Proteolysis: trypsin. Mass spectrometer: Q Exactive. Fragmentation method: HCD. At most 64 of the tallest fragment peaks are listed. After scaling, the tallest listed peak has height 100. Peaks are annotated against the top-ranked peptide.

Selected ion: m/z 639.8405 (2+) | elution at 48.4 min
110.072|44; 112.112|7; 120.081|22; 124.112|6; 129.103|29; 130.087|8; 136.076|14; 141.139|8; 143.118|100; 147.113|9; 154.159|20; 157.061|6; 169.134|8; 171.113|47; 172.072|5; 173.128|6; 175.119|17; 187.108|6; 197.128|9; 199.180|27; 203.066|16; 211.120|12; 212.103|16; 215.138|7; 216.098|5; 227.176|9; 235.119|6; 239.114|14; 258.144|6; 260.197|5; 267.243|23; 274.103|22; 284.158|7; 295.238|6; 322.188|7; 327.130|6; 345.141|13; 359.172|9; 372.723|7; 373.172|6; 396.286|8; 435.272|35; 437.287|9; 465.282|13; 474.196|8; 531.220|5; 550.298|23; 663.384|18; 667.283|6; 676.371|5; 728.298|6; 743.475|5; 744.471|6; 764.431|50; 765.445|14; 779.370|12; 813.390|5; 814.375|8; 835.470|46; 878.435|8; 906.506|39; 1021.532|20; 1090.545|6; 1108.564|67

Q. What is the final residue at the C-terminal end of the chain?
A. Arginine, i.e. R.

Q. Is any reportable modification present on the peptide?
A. None.

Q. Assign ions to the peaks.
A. 175.119 = y1 +R, 322.188 = y2 +F, 435.272 = y3 +L, 550.298 = y4 +D, 663.384 = y5 +L, 764.431 = y6 +T, 835.470 = y7 +A, 906.506 = y8 +A, 1021.532 = y9 +D, 1108.564 = y10 +S, 171.113 = b2 +AV, 258.144 = b3 +S, 373.172 = b4 +D, 1090.545 = y10-H2O, 143.118 = a2, 187.108 = int. VS, 197.128 = int. TL-H2O, 203.066 = int. SD, 215.138 = int. TL, 274.103 = int. SDA, 345.141 = int. SDAA, 120.081 = imm. F

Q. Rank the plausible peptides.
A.
1. AVSDAATLDLFR (prob. 99%)

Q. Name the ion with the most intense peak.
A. m/z 143.118 is identified as a2, representing the first 2 residues (AV), charge 1+, minus CO.